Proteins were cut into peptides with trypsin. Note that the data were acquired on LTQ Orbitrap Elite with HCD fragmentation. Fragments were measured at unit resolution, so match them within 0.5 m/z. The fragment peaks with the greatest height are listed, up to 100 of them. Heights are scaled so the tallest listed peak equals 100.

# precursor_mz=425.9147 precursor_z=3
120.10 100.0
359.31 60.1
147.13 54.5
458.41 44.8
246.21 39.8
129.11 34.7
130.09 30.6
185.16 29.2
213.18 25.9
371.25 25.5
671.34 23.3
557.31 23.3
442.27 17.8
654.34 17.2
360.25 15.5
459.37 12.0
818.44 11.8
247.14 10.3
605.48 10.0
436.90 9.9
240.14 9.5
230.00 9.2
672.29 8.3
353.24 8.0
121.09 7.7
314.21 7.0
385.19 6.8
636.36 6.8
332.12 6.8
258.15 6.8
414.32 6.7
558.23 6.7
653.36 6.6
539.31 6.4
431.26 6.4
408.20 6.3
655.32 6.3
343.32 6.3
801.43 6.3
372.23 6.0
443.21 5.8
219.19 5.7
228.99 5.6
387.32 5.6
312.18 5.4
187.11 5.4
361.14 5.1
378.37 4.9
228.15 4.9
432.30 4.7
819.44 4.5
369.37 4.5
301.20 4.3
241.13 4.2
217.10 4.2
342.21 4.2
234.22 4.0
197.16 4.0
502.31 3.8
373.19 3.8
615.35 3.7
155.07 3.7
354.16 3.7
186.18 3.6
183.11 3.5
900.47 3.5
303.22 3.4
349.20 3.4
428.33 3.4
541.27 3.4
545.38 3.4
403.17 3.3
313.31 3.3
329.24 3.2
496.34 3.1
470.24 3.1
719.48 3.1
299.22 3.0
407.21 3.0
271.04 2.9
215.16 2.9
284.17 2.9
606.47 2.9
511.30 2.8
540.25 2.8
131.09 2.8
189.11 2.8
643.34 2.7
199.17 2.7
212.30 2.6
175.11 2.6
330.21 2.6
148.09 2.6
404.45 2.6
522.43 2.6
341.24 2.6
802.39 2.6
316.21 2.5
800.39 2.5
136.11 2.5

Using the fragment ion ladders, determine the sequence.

Precursor: m/z 425.9147; charge: 3+; neutral mass: 1274.722 Da.

y series, read from the C-terminus, starting from water plus a proton (19.018):
y1 147.13: +128.11 = K/Q
y2 246.21: +99.08 = V
y3 359.31: +113.10 = L/I
y4 458.41: +99.10 = V
y5 605.48: +147.07 = F
y6 719.48: +114.00 = N
The last y ion falls 556.25 short of MH+, which corresponds to a stretch that the mass alone does not identify

From the N-terminus, the b series, with one proton (1.007) as its origin:
b2 258.15: +257.14 = perhaps A + W, or E + K/Q, or R + T (order unknown)
b3 371.25: +113.10 = L/I
b4 442.27: +71.02 = A
b5 557.31: +115.04 = D
b6 671.34: +114.03 = N
b7 818.44: +147.10 = F

Partial sequence: <257.14>LADNFVLV(K/Q). Any L could be I.

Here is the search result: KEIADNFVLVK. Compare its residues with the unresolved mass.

- KE: calculated 257.138, observed 257.14
The whole peptide comes to 1274.723 Da, against 1274.722 measured.

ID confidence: almost certain, 99%
Fragment annotation: imm(F) 120.10, y1-H2O+ 129.11, y1+ 147.13, b2-H2O+ 240.14, y2+ 246.21, b2+ 258.15, b3-H2O+ 353.24, y3+ 359.31, b3+ 371.25, b3+ iso1 372.23, b4+ 442.27, b4+ iso1 443.21, y4+ 458.41, b5+ 557.31, b5+ iso1 558.23, y5+ 605.48, y5+ iso1 606.47, b6-NH3+ 654.34, b6-NH3+ iso1 655.32, b6+ 671.34, b6+ iso1 672.29, y6+ 719.48, b7+ 818.44, b7+ iso1 819.44